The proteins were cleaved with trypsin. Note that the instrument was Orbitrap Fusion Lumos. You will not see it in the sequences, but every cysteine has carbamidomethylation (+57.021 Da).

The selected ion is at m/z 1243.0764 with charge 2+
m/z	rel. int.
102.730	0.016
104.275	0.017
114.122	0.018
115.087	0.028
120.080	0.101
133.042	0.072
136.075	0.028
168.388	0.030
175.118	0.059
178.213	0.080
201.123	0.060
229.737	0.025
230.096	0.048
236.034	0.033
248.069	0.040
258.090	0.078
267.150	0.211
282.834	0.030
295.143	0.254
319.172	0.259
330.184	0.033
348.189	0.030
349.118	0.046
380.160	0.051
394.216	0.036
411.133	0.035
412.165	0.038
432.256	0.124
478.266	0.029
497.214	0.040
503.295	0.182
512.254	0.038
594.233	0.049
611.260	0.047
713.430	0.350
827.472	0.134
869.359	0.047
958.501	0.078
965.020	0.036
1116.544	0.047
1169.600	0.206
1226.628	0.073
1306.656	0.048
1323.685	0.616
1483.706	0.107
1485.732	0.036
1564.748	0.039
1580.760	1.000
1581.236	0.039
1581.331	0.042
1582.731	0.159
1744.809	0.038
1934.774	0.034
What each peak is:
- y1+, 175.118
- y3+, 319.172
- y4+, 432.256
- y5+, 503.295
- y7+, 713.430
- y8+, 827.472
- y9+, 958.501
- y11+, 1169.600
- y12+, 1226.628
- y13+, 1323.685
- y14+, 1483.706
- y15+, 1580.760
- b2+, 295.143
- b3+, 394.216
- y13-NH3+, 1306.656
- a2+, 267.150
- internal VT, 201.123
- internal PC-CO, 230.096
- internal SC, 248.069
- internal PC, 258.090
- internal FVT, 348.189
- internal TSC, 349.118
- internal SCY, 411.133
- internal PCPG, 412.165
- internal PGPNM, 497.214
- internal PGPNMN, 611.260
- imm. F, 120.080
- imm. C(cam), 133.042
- imm. Y, 136.075
Suggested sequence: FFVTSCYPCPGPNMNPIALGSR - confident
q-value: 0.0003
Precursor neutral mass: 2484.138 Da